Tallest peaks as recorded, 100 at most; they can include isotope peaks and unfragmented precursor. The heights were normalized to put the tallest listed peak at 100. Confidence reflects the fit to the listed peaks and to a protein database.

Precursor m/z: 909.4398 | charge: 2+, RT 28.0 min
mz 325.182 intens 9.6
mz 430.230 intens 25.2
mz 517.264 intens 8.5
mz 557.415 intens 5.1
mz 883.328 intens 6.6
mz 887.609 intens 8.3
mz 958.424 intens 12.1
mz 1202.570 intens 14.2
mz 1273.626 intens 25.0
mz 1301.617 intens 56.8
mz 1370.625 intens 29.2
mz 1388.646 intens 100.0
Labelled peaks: 430.230 (y(5)), 517.264 (y(6) +S), 958.424 (b(10)), 1301.617 (b(13) +PFV), 1388.646 (b(14) +S), 1370.625 (b(14)-H2O), 1273.626 (a(13))
What it could be:
* SGPDSDGRVSPFVSPGVAS [0.60]
* something else [0.40]
Measured neutral mass: 1816.865 Da

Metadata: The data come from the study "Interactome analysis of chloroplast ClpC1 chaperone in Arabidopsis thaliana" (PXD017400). The analysed material came from Arabidopsis thaliana. Experimental condition: material: rosette leaf, StrepTactin affinity eluate. Proteolysis: trypsin. MS/MS acquired on Q Exactive.